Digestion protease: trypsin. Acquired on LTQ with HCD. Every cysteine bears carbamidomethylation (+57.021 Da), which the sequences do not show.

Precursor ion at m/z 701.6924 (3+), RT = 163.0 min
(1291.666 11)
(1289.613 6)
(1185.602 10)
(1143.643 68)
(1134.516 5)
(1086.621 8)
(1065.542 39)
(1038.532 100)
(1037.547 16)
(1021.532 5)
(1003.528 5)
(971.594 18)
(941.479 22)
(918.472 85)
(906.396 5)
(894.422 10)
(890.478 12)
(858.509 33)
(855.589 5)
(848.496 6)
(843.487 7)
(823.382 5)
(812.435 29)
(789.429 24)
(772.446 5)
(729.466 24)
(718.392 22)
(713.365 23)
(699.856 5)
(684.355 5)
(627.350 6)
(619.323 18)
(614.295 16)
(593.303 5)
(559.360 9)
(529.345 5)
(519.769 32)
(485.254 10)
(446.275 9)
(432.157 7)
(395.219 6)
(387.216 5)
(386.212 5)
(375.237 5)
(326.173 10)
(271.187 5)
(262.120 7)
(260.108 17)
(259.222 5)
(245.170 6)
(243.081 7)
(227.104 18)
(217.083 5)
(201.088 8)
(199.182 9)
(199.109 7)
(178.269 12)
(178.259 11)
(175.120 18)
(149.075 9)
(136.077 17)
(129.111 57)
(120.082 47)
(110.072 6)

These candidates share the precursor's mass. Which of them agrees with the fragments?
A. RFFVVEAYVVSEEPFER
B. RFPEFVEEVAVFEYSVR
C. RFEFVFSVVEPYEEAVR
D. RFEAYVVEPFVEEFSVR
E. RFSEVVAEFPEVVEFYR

E
Matching the b and y ions to the spectrum gives 1 for A, 1 for B, 1 for C, 1 for D and 16 for E.

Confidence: near certain, 99%
Ion assignments: 1038.53 y8 | 918.47 b8 | 120.08 immonium F | 1065.54 b9 | 519.77 y8 2+ | 812.44 y6 | 789.43 b7 | 713.37 y5 | 718.39 b6 | 941.48 y7 | 175.12 y1 | 227.10 int PE | 619.32 b5 | 136.08 immonium Y | 1037.55 a9 | 614.30 y4 | 890.48 a8 | 326.17 int PEV | 485.25 y3 | 1185.60 y9 | 201.09 int AE | 199.11 int PE-CO | 395.22 b7 2+ | 386.21 b7-H2O 2+ | 593.30 y9 2+ | 217.08 int SE
Apparently also in the isolation window: MQGDIEGLLASIR, 2+, precursor 701.87. Ions: 260.11 b2 | 375.24 y3 | 432.16 b4 | 446.28 y4 | 559.36 y5 | 729.47 y7 | 858.51 y8 | 971.59 y9 | 1086.62 y10 | 1143.64 y11